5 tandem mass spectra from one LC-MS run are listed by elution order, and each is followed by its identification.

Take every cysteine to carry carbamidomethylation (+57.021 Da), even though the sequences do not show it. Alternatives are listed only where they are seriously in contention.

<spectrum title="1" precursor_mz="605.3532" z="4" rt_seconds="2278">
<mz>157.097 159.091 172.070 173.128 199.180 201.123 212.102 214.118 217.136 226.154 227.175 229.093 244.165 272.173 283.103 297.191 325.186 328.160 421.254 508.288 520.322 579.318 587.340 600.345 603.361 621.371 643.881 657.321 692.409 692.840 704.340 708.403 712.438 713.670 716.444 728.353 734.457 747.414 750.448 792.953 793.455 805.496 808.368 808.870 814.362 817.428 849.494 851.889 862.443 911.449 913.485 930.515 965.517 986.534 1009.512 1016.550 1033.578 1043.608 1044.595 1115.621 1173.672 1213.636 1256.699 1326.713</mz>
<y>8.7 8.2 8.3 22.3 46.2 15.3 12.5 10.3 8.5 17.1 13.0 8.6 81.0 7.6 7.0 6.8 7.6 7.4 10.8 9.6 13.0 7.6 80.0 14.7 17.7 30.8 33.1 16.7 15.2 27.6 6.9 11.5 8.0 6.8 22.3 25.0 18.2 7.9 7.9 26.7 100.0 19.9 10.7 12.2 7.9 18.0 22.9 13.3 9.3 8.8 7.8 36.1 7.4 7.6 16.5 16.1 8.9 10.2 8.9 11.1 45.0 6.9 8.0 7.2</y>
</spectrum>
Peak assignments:
244.165	y2
712.438	y6
849.494	y7
1173.672	y10
587.340	y10^2
643.881	y11^2
227.175	b2
421.254	b4
520.322	b5
621.371	b6
734.457	b7
805.496	b8
1033.578	b11
226.154	y2-H2O
603.361	b6-H2O
716.444	b7-H2O
1016.550	b11-NH3
508.288	b11-H2O^2
1115.621	b12-NH3
199.180	a2
157.097	internal-GV
172.070	internal-NG
173.128	internal-VT-CO
201.123	internal-VT
212.102	internal-PN
214.118	internal-GGV
229.093	internal-NGG
325.186	internal-LPN
328.160	internal-NGGV
Proposed peptide: LLGHVTIANGGVLPNIHQNLLPK - 99%

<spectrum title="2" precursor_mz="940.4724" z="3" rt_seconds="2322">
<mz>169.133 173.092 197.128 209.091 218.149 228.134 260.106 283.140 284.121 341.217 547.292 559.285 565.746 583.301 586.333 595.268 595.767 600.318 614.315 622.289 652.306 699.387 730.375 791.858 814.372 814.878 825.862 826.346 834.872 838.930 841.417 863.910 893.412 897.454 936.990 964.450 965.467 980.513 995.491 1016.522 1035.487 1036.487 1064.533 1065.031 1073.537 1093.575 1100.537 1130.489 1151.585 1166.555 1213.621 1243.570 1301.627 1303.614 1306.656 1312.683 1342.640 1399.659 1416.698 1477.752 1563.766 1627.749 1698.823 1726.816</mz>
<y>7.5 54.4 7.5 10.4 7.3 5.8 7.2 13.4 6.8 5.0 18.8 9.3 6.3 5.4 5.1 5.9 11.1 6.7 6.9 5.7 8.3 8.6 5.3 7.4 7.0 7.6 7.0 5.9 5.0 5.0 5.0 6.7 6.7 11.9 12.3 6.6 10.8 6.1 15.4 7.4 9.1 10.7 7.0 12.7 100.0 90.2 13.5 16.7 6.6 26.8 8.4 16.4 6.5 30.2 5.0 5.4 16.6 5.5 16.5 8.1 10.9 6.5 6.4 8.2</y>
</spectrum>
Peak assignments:
218.149	y2
897.454	y7
1093.575	y9
547.292	y9^2
1477.752	y13
1130.489	b9
565.746	b9^2
1243.570	b10
622.289	b10^2
1342.640	b11
1399.659	b12
1627.749	b14
814.372	b14^2
1726.816	b15
863.910	b15^2
1301.627	b22^2
730.375	y13-H2O^2
283.140	a2
1698.823	a15
814.878	b14^2 isotope
Proposed peptide: FYTREGNFDLVGNNVPVFFNRDAK - 90%
Further peaks fit a co-eluting peptide: IGGANHSHATQDLYDSIAAGNYPEWK, 3+, precursor 939.11. Ions: b3 228.134, y4 559.285, y7 893.412, y8 964.450, y9 1035.487

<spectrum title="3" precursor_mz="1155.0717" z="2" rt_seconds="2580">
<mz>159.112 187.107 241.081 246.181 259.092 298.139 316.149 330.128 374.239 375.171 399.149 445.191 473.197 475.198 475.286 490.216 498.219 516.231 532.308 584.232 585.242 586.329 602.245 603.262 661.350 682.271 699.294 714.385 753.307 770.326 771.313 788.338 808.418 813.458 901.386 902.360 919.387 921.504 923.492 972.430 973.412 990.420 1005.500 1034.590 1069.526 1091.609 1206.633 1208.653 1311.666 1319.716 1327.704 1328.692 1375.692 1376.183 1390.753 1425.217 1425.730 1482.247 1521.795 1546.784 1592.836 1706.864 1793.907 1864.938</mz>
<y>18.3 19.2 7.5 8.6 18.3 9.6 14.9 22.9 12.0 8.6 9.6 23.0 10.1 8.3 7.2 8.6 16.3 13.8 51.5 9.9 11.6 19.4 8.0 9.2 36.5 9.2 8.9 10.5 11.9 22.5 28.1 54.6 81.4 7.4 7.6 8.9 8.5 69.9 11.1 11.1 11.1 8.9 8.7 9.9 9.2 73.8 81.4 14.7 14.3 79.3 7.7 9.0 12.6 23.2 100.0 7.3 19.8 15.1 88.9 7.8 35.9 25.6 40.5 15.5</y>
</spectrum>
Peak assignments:
246.181	y2
374.239	y3
475.286	y4
532.308	y5
661.350	y6
808.418	y7
921.504	y8
1034.590	y9
1091.609	y10
1206.633	y11
1319.716	y12
1390.753	y13
1521.795	y14
1592.836	y15
1706.864	y16
1793.907	y17
1864.938	y18
187.107	b2
316.149	b3
445.191	b4
516.231	b5
603.262	b6
788.338	b8
919.387	b9
990.420	b10
298.139	b3-H2O
498.219	b5-H2O
699.294	b7-H2O
770.326	b8-H2O
771.313	b8-NH3
902.360	b9-NH3
159.112	a2
241.081	internal-EE-H2O
259.092	internal-EE
330.128	internal-EEA
Proposed peptide: SVEEASNAMALDGIIFEGTQVK - 99%

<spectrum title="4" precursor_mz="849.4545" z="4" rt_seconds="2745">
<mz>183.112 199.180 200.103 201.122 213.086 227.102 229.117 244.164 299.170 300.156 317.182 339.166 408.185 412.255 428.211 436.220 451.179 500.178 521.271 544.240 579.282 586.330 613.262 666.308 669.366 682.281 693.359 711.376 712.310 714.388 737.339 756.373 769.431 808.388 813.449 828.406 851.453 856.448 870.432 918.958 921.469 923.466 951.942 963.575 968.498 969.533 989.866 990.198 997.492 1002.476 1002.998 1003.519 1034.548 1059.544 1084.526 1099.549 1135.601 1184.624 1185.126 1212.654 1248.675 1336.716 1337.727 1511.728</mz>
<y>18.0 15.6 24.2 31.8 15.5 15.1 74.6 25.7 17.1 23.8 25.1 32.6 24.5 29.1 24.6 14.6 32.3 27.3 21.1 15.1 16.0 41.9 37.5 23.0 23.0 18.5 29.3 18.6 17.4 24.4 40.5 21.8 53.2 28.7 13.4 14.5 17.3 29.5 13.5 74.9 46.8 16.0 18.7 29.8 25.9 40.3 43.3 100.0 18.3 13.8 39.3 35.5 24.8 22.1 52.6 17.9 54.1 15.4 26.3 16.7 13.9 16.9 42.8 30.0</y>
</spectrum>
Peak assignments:
436.220	y4
693.359	y7
808.388	y8
921.469	y9
1034.548	y10
1135.601	y11
1248.675	y12
1002.998	y19^2
1059.544	y20^2
1184.624	y22^2
989.866	y27^3
229.117	b2
300.156	b3
428.211	b4
201.122	a2
990.198	y27^3 isotope
1185.126	y22^2 isotope
Proposed peptide: LDAQPELFIHIIPDKTNNSLTIIDSGIGMTK - 90%

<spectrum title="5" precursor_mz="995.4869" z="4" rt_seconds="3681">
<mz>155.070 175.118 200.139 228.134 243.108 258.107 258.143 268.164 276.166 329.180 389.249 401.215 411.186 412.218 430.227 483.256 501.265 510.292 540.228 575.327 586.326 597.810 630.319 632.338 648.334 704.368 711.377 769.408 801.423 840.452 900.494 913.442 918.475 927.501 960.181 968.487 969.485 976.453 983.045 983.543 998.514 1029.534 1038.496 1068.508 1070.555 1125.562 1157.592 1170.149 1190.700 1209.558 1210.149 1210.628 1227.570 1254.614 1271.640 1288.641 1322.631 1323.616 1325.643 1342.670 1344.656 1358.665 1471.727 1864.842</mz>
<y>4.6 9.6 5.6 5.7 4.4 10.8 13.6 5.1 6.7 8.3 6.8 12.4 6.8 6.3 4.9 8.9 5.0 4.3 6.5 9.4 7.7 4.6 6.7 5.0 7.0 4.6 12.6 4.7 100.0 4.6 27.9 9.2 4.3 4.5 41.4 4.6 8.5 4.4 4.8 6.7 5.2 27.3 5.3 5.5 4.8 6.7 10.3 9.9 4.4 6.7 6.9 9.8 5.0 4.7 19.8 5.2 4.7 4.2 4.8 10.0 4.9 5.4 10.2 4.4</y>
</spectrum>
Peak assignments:
175.118	y1
276.166	y2
389.249	y3
575.327	y4
704.368	y5
801.423	y6
401.215	y6^2
900.494	y7
1029.534	y8
1157.592	y9
1271.640	y10
1342.670	y11
258.143	b3
329.180	b4
430.227	b5
501.265	b6
648.334	b7
1209.558	b12
1322.631	b13
1254.614	b24^2
1325.643	y11-NH3
913.442	y15-H2O^2
412.218	b5-H2O
483.256	b6-H2O
630.319	b7-H2O
200.139	internal-AK
228.134	internal-NL
243.108	internal-NQ
258.107	internal-QE
510.292	internal-PLADL
Proposed peptide: SGLATAFFNEGNLSMAKPLADLMQEANQEVPEWLTR - 99%

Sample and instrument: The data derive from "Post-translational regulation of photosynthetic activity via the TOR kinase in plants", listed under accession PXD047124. Sample species: Nicotiana benthamiana. Sample conditions: material: leaf; treatment: vehicle (DMSO). Enzymatic digestion was performed using trypsin. The instrument was Q Exactive, and the fragmentation method was HCD.